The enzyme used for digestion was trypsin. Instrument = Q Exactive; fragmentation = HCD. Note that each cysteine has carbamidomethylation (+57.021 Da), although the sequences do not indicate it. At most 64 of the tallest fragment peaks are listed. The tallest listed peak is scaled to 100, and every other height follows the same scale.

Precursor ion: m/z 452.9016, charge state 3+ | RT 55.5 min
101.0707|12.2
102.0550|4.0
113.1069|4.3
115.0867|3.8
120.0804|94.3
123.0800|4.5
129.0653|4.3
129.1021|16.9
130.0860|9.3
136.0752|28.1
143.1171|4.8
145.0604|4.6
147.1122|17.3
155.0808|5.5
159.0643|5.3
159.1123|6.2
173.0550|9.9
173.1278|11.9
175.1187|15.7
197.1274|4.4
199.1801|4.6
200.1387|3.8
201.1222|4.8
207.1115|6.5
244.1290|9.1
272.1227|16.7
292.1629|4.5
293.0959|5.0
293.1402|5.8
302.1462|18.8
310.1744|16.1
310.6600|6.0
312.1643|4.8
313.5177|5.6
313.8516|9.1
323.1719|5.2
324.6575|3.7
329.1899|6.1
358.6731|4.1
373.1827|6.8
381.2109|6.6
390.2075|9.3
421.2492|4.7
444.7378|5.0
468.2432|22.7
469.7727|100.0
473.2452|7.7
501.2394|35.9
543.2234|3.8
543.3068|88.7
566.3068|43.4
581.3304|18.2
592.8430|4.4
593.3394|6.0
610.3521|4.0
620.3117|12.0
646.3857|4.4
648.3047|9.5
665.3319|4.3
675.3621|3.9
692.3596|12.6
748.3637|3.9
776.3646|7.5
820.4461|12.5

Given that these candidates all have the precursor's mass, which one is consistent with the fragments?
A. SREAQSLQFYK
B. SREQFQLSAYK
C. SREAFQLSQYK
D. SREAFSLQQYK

Which one? B, SREQFQLSAYK. Match counts for b and y ions: 3 for A, 10 for B, 3 for C and 3 for D.

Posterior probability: 99%
Ions assigned: 147.1122 is y1 | 310.1744 is y2 | 381.2109 is y3 | 468.2432 is y4 | 581.3304 is y5 | 373.1827 is b3 | 501.2394 is b4 | 648.3047 is b5 | 324.6575 is b5++ | 776.3646 is b6 | 129.1021 is y1-H2O | 130.0860 is y1-NH3 | 292.1629 is y2-H2O | 692.3596 is y6-NH3 | 473.2452 is a4 | 620.3117 is a5 | 101.0707 is Imm-Q | 102.0550 is Imm-E | 120.0804 is Imm-F | 136.0752 is Imm-Y